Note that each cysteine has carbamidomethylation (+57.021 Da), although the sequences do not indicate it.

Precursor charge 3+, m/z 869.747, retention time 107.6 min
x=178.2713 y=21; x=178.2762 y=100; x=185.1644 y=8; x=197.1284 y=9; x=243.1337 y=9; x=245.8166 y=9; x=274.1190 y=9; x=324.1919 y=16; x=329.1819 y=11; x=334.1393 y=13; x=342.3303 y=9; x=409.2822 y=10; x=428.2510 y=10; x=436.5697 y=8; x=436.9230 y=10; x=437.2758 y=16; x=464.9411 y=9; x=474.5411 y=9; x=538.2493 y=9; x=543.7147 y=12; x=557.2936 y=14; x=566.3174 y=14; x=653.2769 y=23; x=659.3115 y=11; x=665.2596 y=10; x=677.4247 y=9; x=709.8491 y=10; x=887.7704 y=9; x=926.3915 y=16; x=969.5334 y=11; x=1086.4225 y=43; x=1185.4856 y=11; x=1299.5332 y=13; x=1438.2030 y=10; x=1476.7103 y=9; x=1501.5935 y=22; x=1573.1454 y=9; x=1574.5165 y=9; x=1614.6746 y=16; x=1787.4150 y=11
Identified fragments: 1086.4225 is y8, 653.2769 is y5, 1501.5935 is y13, 324.1919 is b3, 437.2758 is b4, 926.3915 is y7, 1614.6746 is y14, 566.3174 is b5, 1299.5332 is y11, 543.7147 is y8²⁺, 1185.4856 is y9, 329.1819 is int. SGAL, 409.2822 is a4, 197.1284 is a2, 538.2493 is y4
Proposed peptide: [Gln->pyro-Glu]-QLVLESGALVLSDGGVCCIDEFDK
How sure: probable
Mods: cyclisation to pyroglutamate on the N-terminus; Calculated mass: 2606.2244 Da; Matched intensity: 41%; Bond coverage: 11 of 23; Protein: DNA replication licensing factor MCM4 (MCM4, P30665); Species: Saccharomyces cerevisiae

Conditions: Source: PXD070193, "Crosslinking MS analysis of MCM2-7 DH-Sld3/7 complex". The material is from Saccharomyces cerevisiae. Crosslinking mass spectrometry was used to check the 3D organisation of the phosphorylated MCM2-7 double hexamer bound to Sld3-Sld7, especially the flexible Sld3/7 regions, in support of cryo-EM models. A single BS3-crosslinked preparation was digested and fractionated by size exclusion chromatography, and each fraction was analysed by LC-MS/MS, with some fractions injected twice. Sample details: run type: fraction series; material: purified MCM2-7 double hexamer-Sld3/Sld7 protein complex; treatment: BS3 crosslinking; dose: 5 mM BS3; extract: tryptic peptides, size exclusion enriched crosslinked peptides; fraction: SEC fraction 10. Digestion enzyme: trypsin. Instrument | Orbitrap Fusion Lumos.